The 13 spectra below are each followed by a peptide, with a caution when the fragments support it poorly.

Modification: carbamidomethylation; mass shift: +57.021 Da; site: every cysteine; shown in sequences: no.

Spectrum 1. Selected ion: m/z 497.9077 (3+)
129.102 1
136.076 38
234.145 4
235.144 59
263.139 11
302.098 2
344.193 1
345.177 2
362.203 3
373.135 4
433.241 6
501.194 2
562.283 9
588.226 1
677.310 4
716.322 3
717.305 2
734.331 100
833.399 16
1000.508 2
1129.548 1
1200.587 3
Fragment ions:
- Y immonium, 136.08
- y6 2+, 362.20
- y8, 1000.51
- y9, 1129.55
- y10, 1200.59
Best match: QYAENYTR(+10)PSSR(+10)
Match probability: 0.75
Not ruled out: n/a

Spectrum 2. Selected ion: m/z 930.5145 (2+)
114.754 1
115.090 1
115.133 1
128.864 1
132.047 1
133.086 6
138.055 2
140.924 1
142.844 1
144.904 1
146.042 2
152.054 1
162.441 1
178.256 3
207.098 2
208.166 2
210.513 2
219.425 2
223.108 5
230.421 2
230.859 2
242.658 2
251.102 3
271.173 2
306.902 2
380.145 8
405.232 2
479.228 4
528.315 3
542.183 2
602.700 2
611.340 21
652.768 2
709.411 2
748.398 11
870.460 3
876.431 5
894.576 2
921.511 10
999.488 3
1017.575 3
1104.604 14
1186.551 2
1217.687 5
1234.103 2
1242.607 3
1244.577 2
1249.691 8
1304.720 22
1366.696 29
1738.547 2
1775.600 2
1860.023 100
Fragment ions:
- y5, 611.34
- y13 2+, 709.41
- y6, 748.40
- p-H2O 2+, 921.51
- y9, 1017.58
- y10, 1104.60
- y11, 1217.69
- b14, 1249.69
- y12, 1304.72
- p, 1860.02
Best match: AGLGSGLSLSGLVHPELSR(+10)
Match probability: 0.90
Not ruled out: n/a

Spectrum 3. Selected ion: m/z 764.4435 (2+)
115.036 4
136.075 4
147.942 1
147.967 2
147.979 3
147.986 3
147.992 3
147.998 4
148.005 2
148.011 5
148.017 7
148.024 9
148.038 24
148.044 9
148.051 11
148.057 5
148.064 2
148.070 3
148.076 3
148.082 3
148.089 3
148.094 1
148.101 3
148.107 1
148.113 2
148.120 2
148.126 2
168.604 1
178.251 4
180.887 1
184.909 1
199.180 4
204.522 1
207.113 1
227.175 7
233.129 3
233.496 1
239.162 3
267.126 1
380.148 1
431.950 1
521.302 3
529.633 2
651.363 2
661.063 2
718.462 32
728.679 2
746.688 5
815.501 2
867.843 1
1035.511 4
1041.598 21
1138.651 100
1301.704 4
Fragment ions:
- Y immonium, 136.08
- a2, 199.18
- b2, 227.18
- y9 2+, 521.30
- y11 2+, 651.36
- y7, 815.50
- y9, 1041.60
- y10, 1138.65
- y11, 1301.70
Best match: LLYPPETGLFLVR(+10)
Match probability: 0.40
Not ruled out: n/a

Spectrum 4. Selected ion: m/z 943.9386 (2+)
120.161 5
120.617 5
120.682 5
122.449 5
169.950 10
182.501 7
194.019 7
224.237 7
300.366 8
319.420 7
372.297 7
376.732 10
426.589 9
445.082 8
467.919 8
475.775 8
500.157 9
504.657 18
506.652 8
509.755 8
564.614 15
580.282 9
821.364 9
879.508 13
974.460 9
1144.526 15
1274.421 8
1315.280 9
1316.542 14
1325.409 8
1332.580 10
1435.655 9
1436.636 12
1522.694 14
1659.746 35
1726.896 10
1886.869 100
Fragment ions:
- b6, 580.28
- y15-H2O 2+, 821.36
- y10, 1144.53
- y13, 1435.66
- y14, 1522.69
- y15, 1659.75
- p, 1886.87
Best match: VQHSGAYWCQGTNSVGK(+8)
Match probability: 0.90
Not ruled out: n/a

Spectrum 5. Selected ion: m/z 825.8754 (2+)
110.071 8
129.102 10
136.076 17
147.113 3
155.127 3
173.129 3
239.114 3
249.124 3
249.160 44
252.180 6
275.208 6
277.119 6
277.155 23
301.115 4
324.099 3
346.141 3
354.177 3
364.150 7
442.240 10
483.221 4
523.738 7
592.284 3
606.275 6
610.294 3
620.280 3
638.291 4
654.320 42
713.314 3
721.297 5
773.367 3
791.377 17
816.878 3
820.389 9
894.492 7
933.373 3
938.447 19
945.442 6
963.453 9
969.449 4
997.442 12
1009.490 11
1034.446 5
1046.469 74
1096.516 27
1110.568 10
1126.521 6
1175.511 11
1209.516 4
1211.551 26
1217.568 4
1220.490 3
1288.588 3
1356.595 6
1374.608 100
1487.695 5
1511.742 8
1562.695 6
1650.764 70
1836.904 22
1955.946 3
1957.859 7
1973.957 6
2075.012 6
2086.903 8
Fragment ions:
- H immonium, 110.07
- Y immonium, 136.08
- y1, 155.13
- a2, 249.16
- b2, 277.16
- y4, 442.24
- y11 2+, 606.28
- y6, 654.32
- b6, 713.31
- y7-H2O, 773.37
- y7, 791.38
- p-H2O 2+, 816.88
- y8, 938.45
- a8, 969.45
- b8, 997.44
- y9, 1009.49
- y10, 1096.52
- b10, 1209.52
- y11, 1211.55
- y12-H2O, 1356.60
- y12, 1374.61
- y13, 1487.70
- p, 1650.76
Best match: YIYDSAFHPDTGEK(+8)
Match probability: 0.90
Not ruled out: n/a

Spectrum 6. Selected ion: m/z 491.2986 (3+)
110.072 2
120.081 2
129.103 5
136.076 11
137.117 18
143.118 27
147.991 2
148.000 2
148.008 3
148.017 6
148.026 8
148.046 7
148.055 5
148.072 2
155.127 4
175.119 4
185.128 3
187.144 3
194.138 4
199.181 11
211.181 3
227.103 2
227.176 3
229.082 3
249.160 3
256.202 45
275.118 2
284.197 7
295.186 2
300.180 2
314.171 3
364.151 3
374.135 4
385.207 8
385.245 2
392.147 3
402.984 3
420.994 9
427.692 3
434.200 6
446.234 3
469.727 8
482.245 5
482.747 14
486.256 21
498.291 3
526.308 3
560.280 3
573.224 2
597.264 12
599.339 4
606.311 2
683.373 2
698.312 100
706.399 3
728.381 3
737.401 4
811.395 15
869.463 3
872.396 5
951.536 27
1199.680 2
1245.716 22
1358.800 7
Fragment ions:
- y1-H2O, 137.12
- y1, 155.13
- a2, 199.18
- b2, 227.18
- b4, 385.25
- y5, 526.31
- y10, 951.54
- y13, 1245.72
- y14, 1358.80
Best match: IITGK(+8)PSGAISGVQK(+8)
Match probability: 0.55
Not ruled out: n/a

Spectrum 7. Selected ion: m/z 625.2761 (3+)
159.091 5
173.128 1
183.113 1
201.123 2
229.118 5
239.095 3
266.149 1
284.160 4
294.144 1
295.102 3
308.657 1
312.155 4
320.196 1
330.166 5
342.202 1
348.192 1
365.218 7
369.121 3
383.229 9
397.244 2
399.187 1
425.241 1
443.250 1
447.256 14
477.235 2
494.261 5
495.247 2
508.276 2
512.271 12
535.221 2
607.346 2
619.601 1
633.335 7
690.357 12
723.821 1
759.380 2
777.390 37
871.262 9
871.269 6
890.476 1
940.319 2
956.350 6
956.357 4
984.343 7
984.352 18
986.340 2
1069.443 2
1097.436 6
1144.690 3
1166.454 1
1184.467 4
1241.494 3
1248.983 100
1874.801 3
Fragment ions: nothing assigned
Best match: none found

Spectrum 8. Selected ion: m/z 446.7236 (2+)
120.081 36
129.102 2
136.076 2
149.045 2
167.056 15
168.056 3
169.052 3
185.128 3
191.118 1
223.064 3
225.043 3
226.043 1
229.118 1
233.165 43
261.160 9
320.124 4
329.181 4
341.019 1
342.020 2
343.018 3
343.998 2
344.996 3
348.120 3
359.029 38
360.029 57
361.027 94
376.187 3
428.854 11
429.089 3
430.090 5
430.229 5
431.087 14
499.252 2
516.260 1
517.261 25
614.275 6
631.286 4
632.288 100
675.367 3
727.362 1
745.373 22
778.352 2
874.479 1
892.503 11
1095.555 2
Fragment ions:
- F immonium, 120.08
- y1, 185.13
- int(LD), 229.12
- a2, 233.17
- b2, 261.16
- y3, 329.18
- b3, 376.19
- y4, 430.23
- y5-H2O, 499.25
- y5, 517.26
- y6-H2O, 614.28
- y6, 632.29
- y7-H2O, 727.36
- y7, 745.37
Best match: FLDSTGSR(+10)
Match probability: 0.99
Not ruled out: n/a

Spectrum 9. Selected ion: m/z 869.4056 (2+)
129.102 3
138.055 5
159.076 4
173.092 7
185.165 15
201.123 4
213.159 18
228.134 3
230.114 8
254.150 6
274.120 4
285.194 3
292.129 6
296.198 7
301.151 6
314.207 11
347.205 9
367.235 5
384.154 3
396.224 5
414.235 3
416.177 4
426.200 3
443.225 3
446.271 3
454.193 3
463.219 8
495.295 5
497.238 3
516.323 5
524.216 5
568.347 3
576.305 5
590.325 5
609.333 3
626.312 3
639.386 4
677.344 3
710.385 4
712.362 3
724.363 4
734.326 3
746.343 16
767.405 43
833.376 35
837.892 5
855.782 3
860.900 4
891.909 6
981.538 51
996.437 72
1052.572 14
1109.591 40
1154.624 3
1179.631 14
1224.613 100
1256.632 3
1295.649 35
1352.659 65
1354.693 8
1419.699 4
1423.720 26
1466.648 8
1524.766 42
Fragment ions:
- b2, 159.08
- b3-H2O, 254.15
- b5-NH3, 426.20
- b5, 443.23
- b6-NH3, 497.24
- b8-H2O, 724.36
- y6, 746.34
- y7, 833.38
- p-NH3 2+, 860.90
- y8, 996.44
- y13, 1466.65
Best match: ASLNGADIYSGCCTLK(+8)
Match probability: 0.90
Not ruled out: n/a

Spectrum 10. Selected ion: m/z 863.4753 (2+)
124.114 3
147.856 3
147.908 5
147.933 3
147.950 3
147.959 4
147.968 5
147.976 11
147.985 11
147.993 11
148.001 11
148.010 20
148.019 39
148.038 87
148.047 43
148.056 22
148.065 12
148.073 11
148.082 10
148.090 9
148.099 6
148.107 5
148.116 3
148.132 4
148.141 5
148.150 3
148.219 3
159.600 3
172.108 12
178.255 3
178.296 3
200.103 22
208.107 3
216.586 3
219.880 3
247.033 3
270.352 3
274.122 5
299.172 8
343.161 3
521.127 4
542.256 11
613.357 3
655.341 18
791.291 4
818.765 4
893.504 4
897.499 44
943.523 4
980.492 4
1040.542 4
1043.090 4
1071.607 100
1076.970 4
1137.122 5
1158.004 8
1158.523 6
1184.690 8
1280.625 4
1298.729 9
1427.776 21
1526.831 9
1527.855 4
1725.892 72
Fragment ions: nothing assigned
Best match: unknown

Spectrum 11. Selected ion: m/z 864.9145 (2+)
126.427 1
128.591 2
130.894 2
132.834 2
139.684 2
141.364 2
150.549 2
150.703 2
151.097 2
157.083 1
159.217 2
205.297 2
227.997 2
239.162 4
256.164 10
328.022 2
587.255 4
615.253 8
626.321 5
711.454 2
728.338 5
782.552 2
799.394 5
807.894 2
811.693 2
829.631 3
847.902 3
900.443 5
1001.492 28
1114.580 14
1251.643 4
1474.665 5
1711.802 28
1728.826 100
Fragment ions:
- y2, 256.16
- a5, 587.26
- b5, 615.25
- y10 2+, 626.32
- b6, 728.34
- y6, 799.39
- y7, 900.44
- y8, 1001.49
- y9, 1114.58
- y10, 1251.64
- p, 1728.83
Best match: DTFNHLTTWLEDAR(+10)
Match probability: 0.90
Not ruled out: n/a

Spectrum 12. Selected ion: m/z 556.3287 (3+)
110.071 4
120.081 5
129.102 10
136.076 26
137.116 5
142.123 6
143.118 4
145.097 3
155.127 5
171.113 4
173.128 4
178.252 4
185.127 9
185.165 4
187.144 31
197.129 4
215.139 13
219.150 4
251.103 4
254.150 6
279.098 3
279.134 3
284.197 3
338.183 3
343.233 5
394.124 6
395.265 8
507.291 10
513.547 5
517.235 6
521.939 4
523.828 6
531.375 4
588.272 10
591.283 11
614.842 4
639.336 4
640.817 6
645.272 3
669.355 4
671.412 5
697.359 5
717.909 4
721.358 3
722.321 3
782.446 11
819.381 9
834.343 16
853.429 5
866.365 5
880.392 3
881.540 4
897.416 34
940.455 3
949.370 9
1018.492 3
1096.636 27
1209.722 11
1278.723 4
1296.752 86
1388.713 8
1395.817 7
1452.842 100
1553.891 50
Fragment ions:
- H immonium, 110.07
- y1, 185.13
- a2, 187.14
- b2-H2O, 197.13
- b2, 215.14
- b3-H2O, 254.15
- y3, 395.27
- y4, 531.38
- y7, 881.54
- y9, 1096.64
- y10, 1209.72
- y11, 1296.75
- y12, 1395.82
- y13, 1452.84
- y14, 1553.89
Best match: LTGVSISQVNHK(+8)PLR(+10)
Match probability: 0.99
Not ruled out: n/a

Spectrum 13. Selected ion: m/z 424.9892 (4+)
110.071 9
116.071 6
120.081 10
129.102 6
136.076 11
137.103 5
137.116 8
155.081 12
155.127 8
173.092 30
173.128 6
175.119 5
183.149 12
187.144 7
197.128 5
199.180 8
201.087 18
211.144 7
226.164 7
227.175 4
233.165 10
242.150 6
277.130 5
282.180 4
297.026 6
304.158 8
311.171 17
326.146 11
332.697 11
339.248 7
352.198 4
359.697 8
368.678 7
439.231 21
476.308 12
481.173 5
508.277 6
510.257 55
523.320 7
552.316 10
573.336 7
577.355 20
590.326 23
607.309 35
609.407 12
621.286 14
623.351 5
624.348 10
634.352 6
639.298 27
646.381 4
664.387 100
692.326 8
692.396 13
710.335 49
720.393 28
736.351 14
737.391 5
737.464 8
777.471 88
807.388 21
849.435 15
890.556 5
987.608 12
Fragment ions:
- H immonium, 110.07
- y1-H2O, 137.12
- y1, 155.13
- a2, 173.09
- int(PI-CO), 183.15
- int(II-CO), 199.18
- b2, 201.09
- int(PI), 211.14
- y2, 226.16
- int(II), 227.18
- int(STH), 326.15
- y6 2+, 332.70
- y3, 339.25
- int(THL), 352.20
- int(ISTH), 439.23
- y4, 476.31
- b9-H2O 2+, 508.28
- int(LR(+10)DD), 510.26
- y5, 577.36
- y6-H2O, 646.38
- y6, 664.39
- b6-H2O, 692.33
- y12 2+, 692.40
- b6, 710.34
- y7, 777.47
- b7, 807.39
- y8, 890.56
- y9, 987.61
Best match: AELR(+10)DDPIISTHLAK(+8)
Match probability: 0.99
Not ruled out: n/a

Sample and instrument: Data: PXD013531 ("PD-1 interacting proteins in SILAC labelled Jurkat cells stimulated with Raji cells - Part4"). Organism: Homo sapiens. The study identifies proteins that interact with PD-1 in Jurkat T cells expressing Twin-Strep-tagged PD-1 after contact with SILAC heavy-labelled Raji B cells, expressing or lacking PD-L1, that present the superantigen SEE. Cells were analysed before stimulation and after 2 min of stimulation, in three independent replicates. Digestion was done with trypsin. The instrument was Orbitrap Fusion Lumos. Note that fragments of known charge are reported as if singly charged.